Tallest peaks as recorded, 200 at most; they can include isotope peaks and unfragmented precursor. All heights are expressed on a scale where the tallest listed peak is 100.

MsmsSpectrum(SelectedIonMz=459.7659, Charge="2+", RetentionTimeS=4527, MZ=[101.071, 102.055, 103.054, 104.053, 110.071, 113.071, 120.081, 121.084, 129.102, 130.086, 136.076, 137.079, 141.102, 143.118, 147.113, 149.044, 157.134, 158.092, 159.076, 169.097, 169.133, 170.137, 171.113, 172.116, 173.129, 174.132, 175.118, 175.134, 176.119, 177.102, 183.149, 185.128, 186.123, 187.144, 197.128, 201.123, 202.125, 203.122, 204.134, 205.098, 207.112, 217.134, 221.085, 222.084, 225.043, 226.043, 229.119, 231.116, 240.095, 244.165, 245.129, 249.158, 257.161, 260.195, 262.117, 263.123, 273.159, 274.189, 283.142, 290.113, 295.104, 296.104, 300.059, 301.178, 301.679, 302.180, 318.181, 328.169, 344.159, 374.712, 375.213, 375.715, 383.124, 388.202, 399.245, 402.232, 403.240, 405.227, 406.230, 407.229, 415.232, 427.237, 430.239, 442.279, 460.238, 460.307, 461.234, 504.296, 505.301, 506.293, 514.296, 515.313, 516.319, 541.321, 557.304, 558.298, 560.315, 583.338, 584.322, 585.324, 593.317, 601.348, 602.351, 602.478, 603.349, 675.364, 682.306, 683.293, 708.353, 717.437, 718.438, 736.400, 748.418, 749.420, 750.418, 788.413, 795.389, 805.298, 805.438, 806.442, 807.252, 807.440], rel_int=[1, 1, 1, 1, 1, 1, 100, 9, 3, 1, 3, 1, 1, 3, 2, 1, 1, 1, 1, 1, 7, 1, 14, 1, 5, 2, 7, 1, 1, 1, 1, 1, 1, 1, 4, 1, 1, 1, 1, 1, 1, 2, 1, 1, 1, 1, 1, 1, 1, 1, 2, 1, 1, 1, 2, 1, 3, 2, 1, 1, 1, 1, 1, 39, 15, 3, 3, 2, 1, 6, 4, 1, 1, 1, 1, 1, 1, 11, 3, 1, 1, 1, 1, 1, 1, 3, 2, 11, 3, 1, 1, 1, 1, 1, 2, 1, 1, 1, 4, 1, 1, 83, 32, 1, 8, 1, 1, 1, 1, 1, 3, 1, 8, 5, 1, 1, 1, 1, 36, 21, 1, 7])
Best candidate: IGFPVMVR
ID confidence: 0.99
Modifications: none | Formula: C43H71N11O9S | Calculated mass: 917.5157 Da | Error: +1.7 ppm | Share of listed intensity explained: 86% | Bond coverage: 7 of 7 | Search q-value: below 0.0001
Fragment annotation: 104.053 (imm. M); 120.081 (imm. F); 121.084 (imm. F M+1); 143.118 (a2+); 158.092 (y1-NH3+); 169.133 (internal-PV-CO); 170.137 (internal-PV-CO M+1); 171.113 (b2+); 172.116 (b2+ M+1); 175.118 (y1+); 177.102 (internal-GF-CO); 197.128 (internal-PV); 203.122 (internal-VM-CO); 205.098 (internal-GF); 217.134 (internal-FP-CO); 231.116 (internal-VM); 245.129 (internal-FP); 257.161 (y2-NH3+); 274.189 (y2+); 301.178 (y5++); 301.679 (y5++ M+1); 302.180 (y5++ M+2); 318.181 (b3+); 328.169 (internal-PVM); 374.712 (y6++); 375.213 (y6++ M+1); 375.715 (y6++ M+2); 388.202 (y3-NH3+); 405.227 (y3+); 406.230 (y3+ M+1); 415.232 (b4+); 427.237 (internal-PVMV); 504.296 (y4+); 505.301 (y4+ M+1); 584.322 (y5-NH3+); 585.324 (y5-NH3+ M+1); 601.348 (y5+); 602.351 (y5+ M+1); 603.349 (y5+ M+2); 748.418 (y6+); 749.420 (y6+ M+1); 750.418 (y6+ M+2); 788.413 (y7-NH3+); 805.438 (y7+); 806.442 (y7+ M+1); 807.440 (y7+ M+2)

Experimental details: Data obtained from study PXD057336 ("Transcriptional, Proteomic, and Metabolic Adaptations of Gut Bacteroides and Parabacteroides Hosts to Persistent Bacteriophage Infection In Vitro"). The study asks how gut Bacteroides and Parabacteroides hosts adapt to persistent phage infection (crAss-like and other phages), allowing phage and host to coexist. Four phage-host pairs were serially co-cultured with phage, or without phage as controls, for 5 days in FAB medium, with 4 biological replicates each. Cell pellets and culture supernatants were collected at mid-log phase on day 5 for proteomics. The digestion used trypsin. The peptide ions were fragmented by HCD; the mass spectrometer was Orbitrap Exploris 480.